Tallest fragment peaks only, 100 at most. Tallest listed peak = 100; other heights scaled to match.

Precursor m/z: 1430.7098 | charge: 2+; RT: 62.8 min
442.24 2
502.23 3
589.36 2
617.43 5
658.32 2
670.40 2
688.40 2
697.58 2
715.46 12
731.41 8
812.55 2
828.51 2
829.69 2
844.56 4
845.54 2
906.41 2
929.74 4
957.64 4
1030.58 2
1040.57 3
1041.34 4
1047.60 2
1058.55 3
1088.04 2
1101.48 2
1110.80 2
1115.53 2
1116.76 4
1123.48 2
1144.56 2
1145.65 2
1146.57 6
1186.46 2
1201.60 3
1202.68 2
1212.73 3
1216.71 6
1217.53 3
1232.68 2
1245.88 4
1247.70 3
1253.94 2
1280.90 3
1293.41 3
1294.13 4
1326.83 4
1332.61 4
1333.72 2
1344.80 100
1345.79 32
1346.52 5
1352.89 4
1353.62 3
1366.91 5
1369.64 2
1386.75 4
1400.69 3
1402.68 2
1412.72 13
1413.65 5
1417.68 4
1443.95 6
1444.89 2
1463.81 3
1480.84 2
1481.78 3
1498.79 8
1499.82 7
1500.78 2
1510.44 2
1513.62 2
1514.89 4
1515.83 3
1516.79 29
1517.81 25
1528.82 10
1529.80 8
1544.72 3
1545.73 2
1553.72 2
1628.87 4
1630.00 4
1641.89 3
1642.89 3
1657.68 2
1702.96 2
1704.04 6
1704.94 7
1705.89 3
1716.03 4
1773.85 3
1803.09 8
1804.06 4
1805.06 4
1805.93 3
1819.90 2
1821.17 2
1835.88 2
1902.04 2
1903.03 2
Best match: AAEVPTQDFVSSNAVPC(cam)GTTIGPLTATR [0.99]
PTMs: carbamidomethylation on C17
Calculated mass: 2859.4073 Da
Precursor error: -0.8 ppm
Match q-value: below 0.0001
Measured neutral mass: 2859.405 Da
Explained peaks:
1344.80  y13
1345.79  y13 iso1
1516.79  b15
1517.81  b15 iso1
715.46  y7
1498.79  b15-H2O
1803.09  y18
1443.95  y14
1326.83  y13-H2O
1716.03  y17
1630.00  y16 iso1
1804.06  y18 iso1
1245.88  y24 2+
929.74  y9
1417.68  b14
1628.87  y16
1514.89  y15
1400.69  b14-NH3
1515.83  y15 iso1
1058.55  b10
1247.70  y12
1040.57  b10-H2O
1773.85  b17
658.32  y6
1902.04  y19
812.55  b8
1903.03  y19 iso1
1444.89  y14 iso1

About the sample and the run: The sample material stems from Cutibacterium granulosum DSM 20700. The peptides result from digestion with trypsin. These are CID spectra acquired on Orbitrap Fusion Lumos. The fragment scans are low resolution (about ±0.5 m/z).